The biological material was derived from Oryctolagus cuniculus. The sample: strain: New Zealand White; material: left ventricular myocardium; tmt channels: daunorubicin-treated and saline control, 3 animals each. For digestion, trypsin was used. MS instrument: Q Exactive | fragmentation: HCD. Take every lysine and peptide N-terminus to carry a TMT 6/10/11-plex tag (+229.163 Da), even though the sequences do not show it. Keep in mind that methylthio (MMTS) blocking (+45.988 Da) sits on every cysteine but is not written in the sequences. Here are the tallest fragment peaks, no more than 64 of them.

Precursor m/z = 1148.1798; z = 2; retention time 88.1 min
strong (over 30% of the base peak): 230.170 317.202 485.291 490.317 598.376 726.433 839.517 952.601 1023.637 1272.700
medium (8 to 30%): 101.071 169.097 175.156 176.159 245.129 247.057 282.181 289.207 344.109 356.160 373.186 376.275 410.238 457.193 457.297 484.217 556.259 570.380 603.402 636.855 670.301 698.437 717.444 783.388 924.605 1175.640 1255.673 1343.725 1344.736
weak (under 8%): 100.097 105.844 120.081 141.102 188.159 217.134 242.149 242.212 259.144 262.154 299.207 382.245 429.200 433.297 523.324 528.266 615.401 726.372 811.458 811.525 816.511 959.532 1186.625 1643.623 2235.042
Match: SPALQLLAPPCLVNLNK (0.90)
Modifications: only the fixed ones; Elemental formula: C98[13C]8H181N23[15N]2O26S2; Calculated mass: 2294.3260 Da; Precursor mass error: +8.3 ppm; Matched intensity: 83%; Cleavages seen: 13 of 16; Protein: Actin binding LIM protein 1 (ABLIM1, A0A5F9D491); Species: Oryctolagus cuniculus
Fragment ions: 101.07 imm(Q) | 141.10 internal-PA-CO | 169.10 internal-PA | 230.17 intact tag | 242.15 internal-LQ | 247.06 internal-PC | 282.18 internal-PAL | 289.21 a1 | 317.20 b1 | 344.11 internal-PPC | 376.28 y1 | 410.24 internal-PALQ | 457.19 internal-PPCL | 457.30 a3 | 485.29 b3 | 490.32 y2 | 523.32 internal-PALQL | 556.26 internal-PPCLV | 570.38 a4 | 598.38 b4 | 603.40 y3 | 636.86 y9^2+ | 670.30 internal-PPCLVN | 698.44 a5 | 717.44 y4 | 726.43 b5 | 811.53 a6 | 816.51 y5 | 839.52 b6 | 924.61 a7 | 952.60 b7 | 1023.64 b8 | 1175.64 y8 | 1255.67 y9-NH3 | 1272.70 y9 | 1343.73 y10 | 1344.74 y10 M+1